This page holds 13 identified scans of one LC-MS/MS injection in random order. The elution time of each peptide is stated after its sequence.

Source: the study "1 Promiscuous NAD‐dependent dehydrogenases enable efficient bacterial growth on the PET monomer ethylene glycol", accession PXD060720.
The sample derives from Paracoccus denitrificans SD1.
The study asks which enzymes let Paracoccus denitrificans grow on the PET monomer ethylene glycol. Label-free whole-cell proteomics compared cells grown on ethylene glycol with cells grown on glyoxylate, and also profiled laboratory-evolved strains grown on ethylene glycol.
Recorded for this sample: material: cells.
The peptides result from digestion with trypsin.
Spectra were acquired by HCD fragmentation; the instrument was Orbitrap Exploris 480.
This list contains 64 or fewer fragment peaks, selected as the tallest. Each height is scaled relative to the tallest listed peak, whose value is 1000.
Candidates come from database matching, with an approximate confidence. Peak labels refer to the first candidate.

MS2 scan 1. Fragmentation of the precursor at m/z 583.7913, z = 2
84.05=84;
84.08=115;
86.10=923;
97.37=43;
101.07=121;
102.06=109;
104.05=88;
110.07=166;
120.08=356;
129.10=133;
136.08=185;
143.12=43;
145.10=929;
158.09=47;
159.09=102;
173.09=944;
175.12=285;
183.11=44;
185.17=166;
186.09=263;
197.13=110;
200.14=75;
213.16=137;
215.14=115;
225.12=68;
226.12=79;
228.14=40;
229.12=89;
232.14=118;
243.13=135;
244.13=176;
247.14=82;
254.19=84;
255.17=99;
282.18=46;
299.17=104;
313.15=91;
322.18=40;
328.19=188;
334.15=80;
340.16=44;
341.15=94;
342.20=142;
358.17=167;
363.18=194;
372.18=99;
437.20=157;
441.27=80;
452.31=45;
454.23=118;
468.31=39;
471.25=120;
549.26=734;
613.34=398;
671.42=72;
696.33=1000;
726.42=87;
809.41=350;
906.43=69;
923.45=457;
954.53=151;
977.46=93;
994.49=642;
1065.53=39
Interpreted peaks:
175.12  y1
232.14  y2
363.18  y3
549.26  y4
696.33  y5
809.41  y6
923.45  y7
994.49  y8
1065.53  y9
173.09  b2
244.13  b3
358.17  b4
471.25  b5
158.09  y1-NH3
906.43  y7-NH3
226.12  b3-H2O
340.16  b4-H2O
341.15  b4-NH3
454.23  b5-NH3
145.10  a2
186.09  internal AN
200.14  internal NL-CO
228.14  internal NL
299.17  internal ANL
334.15  internal FW
86.10  imm L/I
104.05  imm M
120.08  imm F
159.09  imm W
Best match: TAANLFWMGR (firm, 99%)
Apparently also in the isolation window: LVDLLPLNNR, charge 2, m/z 583.85; its peaks: b2 213.16, b3 328.19, b4 441.27, y5 613.34, y6 726.42, y8 954.53
RT (min): 71.3

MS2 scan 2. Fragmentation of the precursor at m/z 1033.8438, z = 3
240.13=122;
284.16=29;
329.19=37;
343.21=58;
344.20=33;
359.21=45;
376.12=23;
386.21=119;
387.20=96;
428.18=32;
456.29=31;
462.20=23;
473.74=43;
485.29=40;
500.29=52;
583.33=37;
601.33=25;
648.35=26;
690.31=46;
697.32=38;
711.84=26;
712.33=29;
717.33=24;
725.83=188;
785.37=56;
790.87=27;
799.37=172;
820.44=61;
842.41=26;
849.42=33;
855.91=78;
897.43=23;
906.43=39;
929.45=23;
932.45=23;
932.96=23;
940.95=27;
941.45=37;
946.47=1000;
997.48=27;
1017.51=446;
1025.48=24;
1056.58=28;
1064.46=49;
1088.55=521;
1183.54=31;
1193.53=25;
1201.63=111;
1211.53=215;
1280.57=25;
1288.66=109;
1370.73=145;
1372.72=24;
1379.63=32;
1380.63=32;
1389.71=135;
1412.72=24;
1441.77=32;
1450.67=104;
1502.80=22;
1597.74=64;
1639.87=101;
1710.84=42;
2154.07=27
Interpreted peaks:
329.19  y3
386.21  y4
485.29  y5
648.35  y6
849.42  y8
946.47  y9
473.74  y9(2+)
1017.51  y10
1088.55  y11
1201.63  y12
1288.66  y13
1389.71  y14
1502.80  y15
1064.46  b10
1211.53  b11
1379.63  b13
690.31  b13(2+)
1450.67  b14
725.83  b14(2+)
1597.74  b15
799.37  b15(2+)
855.91  b16(2+)
906.43  b17(2+)
2154.07  b21
929.45  y9-NH3
1193.53  b11-H2O
897.43  b17-H2O(2+)
940.95  b18-H2O(2+)
997.48  b19-H2O(2+)
1183.54  a11
240.13  internal PAA
387.20  internal FPAA
462.20  internal PSNY
500.29  internal PAAFI
601.33  internal PAAFIT
941.45  b18-H2O(2+) 13C
1380.63  b13 13C
Best match: GETQEHGPDLFPAAFITSLAAPSNYVGPGR (firm, 99%)
RT (min): 105.0

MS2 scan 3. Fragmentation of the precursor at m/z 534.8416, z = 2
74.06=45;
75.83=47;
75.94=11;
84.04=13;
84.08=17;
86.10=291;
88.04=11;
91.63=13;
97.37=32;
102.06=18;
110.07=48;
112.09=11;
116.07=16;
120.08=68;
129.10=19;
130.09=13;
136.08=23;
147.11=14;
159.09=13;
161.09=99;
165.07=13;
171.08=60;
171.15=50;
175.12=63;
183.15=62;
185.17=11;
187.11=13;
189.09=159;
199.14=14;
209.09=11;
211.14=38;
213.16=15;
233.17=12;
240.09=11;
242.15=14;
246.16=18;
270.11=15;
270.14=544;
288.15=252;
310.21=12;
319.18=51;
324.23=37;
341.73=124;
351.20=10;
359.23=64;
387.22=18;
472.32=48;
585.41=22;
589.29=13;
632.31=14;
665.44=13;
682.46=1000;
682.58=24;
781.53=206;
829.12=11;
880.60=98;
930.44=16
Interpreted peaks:
175.12  y1
246.16  y2
472.32  y4
585.41  y5
682.46  y6
341.73  y6(2+)
781.53  y7
880.60  y8
189.09  b2
288.15  b3
387.22  b4
665.44  y6-NH3
171.08  b2-H2O
270.14  b3-H2O
74.06  a1
161.09  a2
359.23  a4
171.15  internal VV-CO
183.15  internal PL-CO
187.11  internal SV
199.14  internal VV
211.14  internal PL
310.21  internal VPL
324.23  internal PLL
86.10  imm L/I
112.09  imm R-NH3
Best match: TSVVPLLLAR (firm, 99%)
RT (min): 76.4

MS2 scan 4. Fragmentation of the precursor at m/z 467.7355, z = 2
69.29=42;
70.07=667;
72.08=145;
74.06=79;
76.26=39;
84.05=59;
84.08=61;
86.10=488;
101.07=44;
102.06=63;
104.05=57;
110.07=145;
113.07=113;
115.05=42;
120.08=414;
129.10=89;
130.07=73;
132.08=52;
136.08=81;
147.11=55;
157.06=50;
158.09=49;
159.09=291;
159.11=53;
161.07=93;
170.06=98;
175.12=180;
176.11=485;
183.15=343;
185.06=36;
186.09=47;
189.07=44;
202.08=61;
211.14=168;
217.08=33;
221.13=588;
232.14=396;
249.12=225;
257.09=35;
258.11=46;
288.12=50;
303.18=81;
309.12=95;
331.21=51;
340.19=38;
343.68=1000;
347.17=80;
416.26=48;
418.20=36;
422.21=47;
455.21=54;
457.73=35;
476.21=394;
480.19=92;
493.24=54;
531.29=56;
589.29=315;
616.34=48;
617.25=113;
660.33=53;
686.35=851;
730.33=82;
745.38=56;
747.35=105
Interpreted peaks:
175.12  y1
232.14  y2
347.17  y3
476.21  y4
589.29  y5
686.35  y6
343.68  y6(2+)
249.12  b2
158.09  y1-NH3
221.13  a2
183.15  internal PL-CO
211.14  internal PL
340.19  internal PLE
455.21  internal PLED
70.07  imm P
74.06  imm T
84.05  imm E-H2O
86.10  imm L/I
102.06  imm E
120.08  imm F
Best match: FTPLEDGR (firm, 99%)
RT (min): 28.3

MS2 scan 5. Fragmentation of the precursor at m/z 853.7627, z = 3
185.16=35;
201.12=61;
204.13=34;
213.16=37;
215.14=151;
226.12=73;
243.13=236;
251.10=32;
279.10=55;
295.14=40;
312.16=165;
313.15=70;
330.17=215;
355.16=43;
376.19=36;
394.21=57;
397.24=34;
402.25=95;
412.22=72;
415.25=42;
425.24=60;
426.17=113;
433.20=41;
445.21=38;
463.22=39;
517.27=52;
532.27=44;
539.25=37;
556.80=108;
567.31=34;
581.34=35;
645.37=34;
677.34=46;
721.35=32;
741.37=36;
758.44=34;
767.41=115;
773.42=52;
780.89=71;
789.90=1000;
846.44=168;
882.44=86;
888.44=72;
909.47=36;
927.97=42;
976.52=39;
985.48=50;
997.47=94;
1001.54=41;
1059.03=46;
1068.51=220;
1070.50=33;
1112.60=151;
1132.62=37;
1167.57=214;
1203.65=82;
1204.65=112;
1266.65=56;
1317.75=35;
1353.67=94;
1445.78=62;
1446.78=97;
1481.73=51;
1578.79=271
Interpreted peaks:
402.25  y3
517.27  y4
767.41  y6
882.44  y7
997.47  y8
1068.51  y9
1167.57  y10
1266.65  y11
1353.67  y12
677.34  y12(2+)
1481.73  y14
741.37  y14(2+)
1578.79  y15
789.90  y15(2+)
846.44  y16(2+)
927.97  y17(2+)
985.48  y18(2+)
1059.03  y19(2+)
243.13  b2
330.17  b3
780.89  y15-H2O(2+)
312.16  b3-H2O
425.24  b4-H2O
215.14  a2
201.12  internal SL
226.12  internal PGA
251.10  internal DY-CO
279.10  internal DY
313.15  internal PGAS
376.19  internal LFD
412.22  internal PGASV
426.17  internal FDY
463.22  internal SLFD
539.25  internal LFDY
Best match: LESLFDYLPGASVVADDHLDQVR (firm, 99%)
RT (min): 100.2

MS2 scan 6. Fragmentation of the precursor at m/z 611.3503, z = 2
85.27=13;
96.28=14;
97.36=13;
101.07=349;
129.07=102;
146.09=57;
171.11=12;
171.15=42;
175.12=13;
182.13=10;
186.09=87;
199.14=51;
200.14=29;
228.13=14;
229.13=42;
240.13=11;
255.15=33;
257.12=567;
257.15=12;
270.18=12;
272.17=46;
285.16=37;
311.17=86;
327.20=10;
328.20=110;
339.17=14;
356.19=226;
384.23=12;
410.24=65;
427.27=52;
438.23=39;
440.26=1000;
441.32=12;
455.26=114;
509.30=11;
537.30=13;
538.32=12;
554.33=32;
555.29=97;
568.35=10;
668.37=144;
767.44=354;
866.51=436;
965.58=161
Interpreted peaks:
175.12  y1
272.17  y2
440.26  y4
555.29  y5
668.37  y6
767.44  y7
384.23  y7(2+)
866.51  y8
965.58  y9
129.07  b2
257.12  b3
356.19  b4
455.26  b5
554.33  b6
255.15  y2-NH3
339.17  b4-NH3
438.23  b5-NH3
537.30  b6-NH3
101.07  a2
229.13  a3
328.20  a4
427.27  a5
171.15  internal VV-CO
186.09  internal GQ
199.14  internal VV
200.14  internal QV-CO
228.13  internal QV
285.16  internal GQV
327.20  internal QVV
Best match: AGQVVVLDPAPR (firm, 99%)
RT (min): 42.9

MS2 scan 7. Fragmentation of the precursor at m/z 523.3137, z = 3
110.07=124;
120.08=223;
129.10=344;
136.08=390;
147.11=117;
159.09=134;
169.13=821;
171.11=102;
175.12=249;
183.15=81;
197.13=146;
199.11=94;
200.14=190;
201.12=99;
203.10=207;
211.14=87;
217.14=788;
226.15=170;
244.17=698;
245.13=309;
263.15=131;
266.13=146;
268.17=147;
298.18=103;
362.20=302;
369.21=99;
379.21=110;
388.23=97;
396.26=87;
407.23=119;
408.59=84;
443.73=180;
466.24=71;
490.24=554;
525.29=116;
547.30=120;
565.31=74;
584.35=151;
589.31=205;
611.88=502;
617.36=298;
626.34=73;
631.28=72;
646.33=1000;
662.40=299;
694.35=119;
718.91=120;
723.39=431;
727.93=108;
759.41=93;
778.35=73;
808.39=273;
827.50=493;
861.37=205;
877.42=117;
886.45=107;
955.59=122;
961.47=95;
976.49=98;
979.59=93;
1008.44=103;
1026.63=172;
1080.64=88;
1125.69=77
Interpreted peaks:
147.11  y1
244.17  y2
407.23  y3
617.36  y5
827.50  y7
955.59  y8
1026.63  y9
611.88  y11(2+)
662.40  y12(2+)
727.93  y13(2+)
245.13  b2
129.10  y1-H2O
226.15  y2-H2O
718.91  y13-H2O(2+)
217.14  a2
268.17  internal PVA
298.18  internal TPV
369.21  internal TPVA
396.26  internal PVAK
584.35  internal PLPLY
136.08  imm Y
Best match: IMTPVAKPLPLYPK (firm, 99%)
Apparently also in the isolation window: AGHLSVENLGVWER, charge 3, m/z 522.94; its peaks: y1 175.12, b3 266.13, b4 379.21, b5 466.24, y3 490.24, b6 565.31, y4 589.31, y5 646.33, b7 694.35, y6 759.41, b8 808.39
RT (min): 60.5

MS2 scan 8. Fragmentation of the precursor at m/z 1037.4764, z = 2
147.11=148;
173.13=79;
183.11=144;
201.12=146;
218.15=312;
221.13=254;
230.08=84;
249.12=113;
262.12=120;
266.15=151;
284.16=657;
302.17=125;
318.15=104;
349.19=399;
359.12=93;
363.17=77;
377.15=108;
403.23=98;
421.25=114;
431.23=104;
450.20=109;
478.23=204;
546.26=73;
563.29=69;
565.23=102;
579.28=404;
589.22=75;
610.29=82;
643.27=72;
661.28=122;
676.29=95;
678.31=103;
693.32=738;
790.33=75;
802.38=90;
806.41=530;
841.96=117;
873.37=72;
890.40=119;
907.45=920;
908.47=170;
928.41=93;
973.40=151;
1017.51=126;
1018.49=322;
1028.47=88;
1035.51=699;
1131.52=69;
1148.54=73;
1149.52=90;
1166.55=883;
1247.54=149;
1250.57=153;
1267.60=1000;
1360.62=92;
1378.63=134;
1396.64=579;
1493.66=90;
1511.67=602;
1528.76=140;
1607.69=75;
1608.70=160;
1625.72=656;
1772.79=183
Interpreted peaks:
147.11  y1
218.15  y2
349.19  y3
478.23  y4
579.28  y5
693.32  y6
806.41  y7
907.45  y8
1035.51  y9
1166.55  y10
1267.60  y11
1396.64  y12
1511.67  y13
1625.72  y14
1772.79  y15
201.12  b2
302.17  b3
563.29  b5
678.31  b6
676.29  y6-NH3
1017.51  y9-H2O
1018.49  y9-NH3
1148.54  y10-H2O
1149.52  y10-NH3
1250.57  y11-NH3
1378.63  y12-H2O
1493.66  y13-H2O
1608.70  y14-NH3
928.41  y16-H2O(2+)
183.11  b2-H2O
284.16  b3-H2O
431.23  b4-H2O
546.26  b5-NH3
661.28  b6-NH3
790.33  b7-NH3
890.40  b8-H2O
173.13  a2
1028.47  parent-H2O(2+)
221.13  internal TF-CO
230.08  internal ND
249.12  internal TF
262.12  internal FN
359.12  internal NDE
363.17  internal TFN
377.15  internal FND
450.20  internal STFN
Best match: ISTFNDETMQTLNTEMAK (firm, 99%)
RT (min): 63.4

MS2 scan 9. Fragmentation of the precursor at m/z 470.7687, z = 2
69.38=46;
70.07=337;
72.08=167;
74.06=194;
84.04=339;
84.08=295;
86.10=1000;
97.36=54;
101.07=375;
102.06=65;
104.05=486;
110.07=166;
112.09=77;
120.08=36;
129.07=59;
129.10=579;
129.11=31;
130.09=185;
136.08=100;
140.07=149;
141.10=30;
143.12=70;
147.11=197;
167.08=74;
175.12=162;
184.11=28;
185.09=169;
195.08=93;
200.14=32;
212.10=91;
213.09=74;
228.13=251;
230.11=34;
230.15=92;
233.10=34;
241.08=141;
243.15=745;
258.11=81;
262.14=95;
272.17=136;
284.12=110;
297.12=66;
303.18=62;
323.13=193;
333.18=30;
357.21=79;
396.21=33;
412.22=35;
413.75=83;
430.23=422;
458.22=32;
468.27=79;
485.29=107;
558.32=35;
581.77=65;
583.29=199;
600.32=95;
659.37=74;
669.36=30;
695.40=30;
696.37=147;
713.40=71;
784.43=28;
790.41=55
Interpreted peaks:
175.12  y1
272.17  y2
485.29  y4
243.15  y4(2+)
600.32  y5
713.40  y6
357.21  y6(2+)
413.75  y7(2+)
228.13  b3
669.36  b7
468.27  y4-NH3
583.29  y5-NH3
696.37  y6-NH3
200.14  a3
70.07  imm P
86.10  imm L/I
112.09  imm R-NH3
129.11  imm R
Best match: GGIIDGRPR (firm, 99%)
RT (min): 16.8

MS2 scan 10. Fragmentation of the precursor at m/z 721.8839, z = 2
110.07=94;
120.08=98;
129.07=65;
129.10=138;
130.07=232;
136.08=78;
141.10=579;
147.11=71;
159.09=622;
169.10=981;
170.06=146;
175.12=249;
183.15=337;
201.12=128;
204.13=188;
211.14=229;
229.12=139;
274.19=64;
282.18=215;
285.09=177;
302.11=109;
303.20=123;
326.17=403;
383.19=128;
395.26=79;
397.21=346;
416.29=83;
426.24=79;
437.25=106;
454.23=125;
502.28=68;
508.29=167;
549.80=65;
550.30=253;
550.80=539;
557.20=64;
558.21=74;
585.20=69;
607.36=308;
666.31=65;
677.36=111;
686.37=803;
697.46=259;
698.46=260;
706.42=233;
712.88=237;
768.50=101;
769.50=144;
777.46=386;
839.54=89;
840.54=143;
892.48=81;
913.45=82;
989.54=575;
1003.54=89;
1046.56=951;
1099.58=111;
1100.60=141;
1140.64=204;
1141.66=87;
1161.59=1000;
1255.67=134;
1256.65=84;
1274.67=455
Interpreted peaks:
175.12  y1
274.19  y2
437.25  y3
508.29  y4
607.36  y5
706.42  y6
777.46  y7
892.48  y8
989.54  y9
1046.56  y10
1161.59  y11
1274.67  y12
686.37  y13(2+)
169.10  b2
282.18  b3
397.21  b4
454.23  b5
666.31  b7
677.36  y13-H2O(2+)
141.10  a2
426.24  a5
712.88  parent-H2O(2+)
183.15  internal PL-CO
201.12  internal LD-CO
211.14  internal PL
229.12  internal LD
326.17  internal PLD
383.19  internal PLDG
136.08  imm Y
Best match: APLDGPDAVVAYVR (firm, 99%)
RT (min): 66.2

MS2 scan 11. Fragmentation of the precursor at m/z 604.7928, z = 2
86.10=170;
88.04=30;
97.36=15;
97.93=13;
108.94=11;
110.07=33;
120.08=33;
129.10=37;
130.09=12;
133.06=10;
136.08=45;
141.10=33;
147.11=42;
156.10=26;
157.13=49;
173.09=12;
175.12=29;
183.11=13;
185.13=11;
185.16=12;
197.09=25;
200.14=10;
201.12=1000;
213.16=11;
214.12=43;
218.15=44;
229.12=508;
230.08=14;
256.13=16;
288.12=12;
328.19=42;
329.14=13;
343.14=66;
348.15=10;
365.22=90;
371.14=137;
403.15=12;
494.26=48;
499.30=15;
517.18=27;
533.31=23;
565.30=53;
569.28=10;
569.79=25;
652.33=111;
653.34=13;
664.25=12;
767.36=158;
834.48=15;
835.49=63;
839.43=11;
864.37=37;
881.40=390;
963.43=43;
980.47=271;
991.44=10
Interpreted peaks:
147.11  y1
218.15  y2
365.22  y3
494.26  y4
565.30  y5
652.33  y6
767.36  y7
881.40  y8
980.47  y9
229.12  b2
328.19  b3
991.44  b9
129.10  y1-H2O
130.09  y1-NH3
200.14  y2-H2O
864.37  y8-NH3
88.04  a1
201.12  a2
185.16  internal IV-CO
213.16  internal IV
214.12  internal VN
230.08  internal ND
288.12  internal SAE
329.14  internal VND
348.15  internal AEF
403.15  internal DSAE
86.10  imm L/I
120.08  imm F
Best match: DIVNDSAEFAK (firm, 99%)
RT (min): 38.9

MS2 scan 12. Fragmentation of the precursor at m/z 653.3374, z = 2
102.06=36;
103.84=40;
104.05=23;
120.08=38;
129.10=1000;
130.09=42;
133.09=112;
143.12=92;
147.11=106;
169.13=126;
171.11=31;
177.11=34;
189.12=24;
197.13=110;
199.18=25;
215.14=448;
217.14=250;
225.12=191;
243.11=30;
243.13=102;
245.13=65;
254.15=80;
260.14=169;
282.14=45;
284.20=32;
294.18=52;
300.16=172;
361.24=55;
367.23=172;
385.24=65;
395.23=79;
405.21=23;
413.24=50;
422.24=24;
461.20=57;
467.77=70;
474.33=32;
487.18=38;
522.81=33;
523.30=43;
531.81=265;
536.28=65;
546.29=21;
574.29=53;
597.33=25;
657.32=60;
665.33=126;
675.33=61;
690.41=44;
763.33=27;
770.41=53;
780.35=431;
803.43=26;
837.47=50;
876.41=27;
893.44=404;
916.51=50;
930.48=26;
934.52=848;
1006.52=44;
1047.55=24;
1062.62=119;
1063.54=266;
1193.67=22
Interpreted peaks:
147.11  y1
294.18  y2
422.24  y3
536.28  y4
665.33  y5
780.35  y6
893.44  y7
1006.52  y8
1063.54  y9
243.13  b2
300.16  b3
413.24  b4
129.10  y1-H2O
130.09  y1-NH3
405.21  y3-NH3
763.33  y6-NH3
876.41  y7-NH3
225.12  b2-H2O
282.14  b3-H2O
395.23  b4-H2O
102.06  a1
215.14  a2
385.24  a4
284.20  internal LGL
487.18  internal DENQ
120.08  imm F
Best match: ELGLIDENQFK (firm, 99%)
Apparently also in the isolation window: IMKPFSEITIK, charge 2, m/z 653.87; its peaks: b2 245.13, y3 361.24, y4 474.33, y6 690.41, y7 837.47, y8 934.52, b9 1047.55, y9 1062.62, y10 1193.67
RT (min): 59.4

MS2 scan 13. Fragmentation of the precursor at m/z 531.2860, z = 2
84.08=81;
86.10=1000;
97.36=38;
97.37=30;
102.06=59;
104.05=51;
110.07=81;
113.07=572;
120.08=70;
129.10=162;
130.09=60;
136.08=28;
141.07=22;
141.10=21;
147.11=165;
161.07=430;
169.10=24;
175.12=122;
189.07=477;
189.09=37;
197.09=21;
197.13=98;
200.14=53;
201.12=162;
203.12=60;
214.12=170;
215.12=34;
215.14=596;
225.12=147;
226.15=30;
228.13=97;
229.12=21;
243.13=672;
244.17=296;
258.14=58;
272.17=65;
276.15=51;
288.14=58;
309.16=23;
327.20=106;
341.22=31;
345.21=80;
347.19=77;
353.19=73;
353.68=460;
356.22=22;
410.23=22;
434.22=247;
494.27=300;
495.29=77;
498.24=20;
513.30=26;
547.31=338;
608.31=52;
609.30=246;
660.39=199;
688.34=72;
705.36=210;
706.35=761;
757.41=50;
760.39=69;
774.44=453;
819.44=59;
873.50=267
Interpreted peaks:
147.11  y1
276.15  y2
347.19  y3
434.22  y4
547.31  y5
660.39  y6
774.44  y7
873.50  y8
189.07  b2
288.14  b3
129.10  y1-H2O
130.09  y1-NH3
258.14  y2-H2O
757.41  y7-NH3
498.24  b5-NH3
161.07  a2
200.14  internal NI-CO
201.12  internal LS
214.12  internal VN
228.13  internal NI
327.20  internal VNI
341.22  internal NIL
84.08  imm K-NH3
86.10  imm L/I
102.06  imm E
104.05  imm M
Best match: GMVNILSAEK (firm, 99%)
RT (min): 51.9